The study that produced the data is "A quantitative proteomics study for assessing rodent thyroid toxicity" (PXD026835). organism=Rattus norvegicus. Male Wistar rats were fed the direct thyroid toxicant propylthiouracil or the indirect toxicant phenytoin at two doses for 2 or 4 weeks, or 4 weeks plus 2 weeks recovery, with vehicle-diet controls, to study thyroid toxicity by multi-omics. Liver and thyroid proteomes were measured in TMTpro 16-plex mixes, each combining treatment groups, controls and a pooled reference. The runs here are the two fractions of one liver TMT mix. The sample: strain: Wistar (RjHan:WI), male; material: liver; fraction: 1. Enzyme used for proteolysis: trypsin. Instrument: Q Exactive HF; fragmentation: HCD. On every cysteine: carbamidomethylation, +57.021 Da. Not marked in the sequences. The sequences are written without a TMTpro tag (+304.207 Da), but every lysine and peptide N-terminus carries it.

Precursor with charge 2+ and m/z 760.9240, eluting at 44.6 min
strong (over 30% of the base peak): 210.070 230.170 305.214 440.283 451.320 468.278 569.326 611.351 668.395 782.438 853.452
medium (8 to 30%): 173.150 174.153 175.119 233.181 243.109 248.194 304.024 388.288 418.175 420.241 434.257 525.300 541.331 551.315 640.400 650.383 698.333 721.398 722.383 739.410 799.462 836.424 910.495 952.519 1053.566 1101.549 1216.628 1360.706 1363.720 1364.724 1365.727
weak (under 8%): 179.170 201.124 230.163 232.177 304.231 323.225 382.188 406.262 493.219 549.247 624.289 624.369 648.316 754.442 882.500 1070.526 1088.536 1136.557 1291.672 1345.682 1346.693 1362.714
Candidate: YTVNQCK
Probability correct: 99%
Competing matches: nothing close
Monoisotopic mass: 1519.8314 Da
Intensity explained: 60%
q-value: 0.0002
Residues whose order the peaks leave open: none
Fragment matches:
int TV: 201.124
int NQ: 243.109
tag ion: 305.214
a(1): 440.283
y(1): 451.320
b(1): 468.278
a(2): 541.331
b(2)-H2O: 551.315
b(2): 569.326
y(2): 611.351
a(3): 640.400
b(3)-H2O: 650.383
b(3): 668.395
y(3)-H2O: 721.398
y(3)-NH3: 722.383
y(3): 739.410
a(4): 754.442
b(4): 782.438
y(4)-NH3: 836.424
y(4): 853.452
a(5): 882.500
b(5): 910.495
y(5): 952.519
y(6): 1053.566
b(6): 1070.526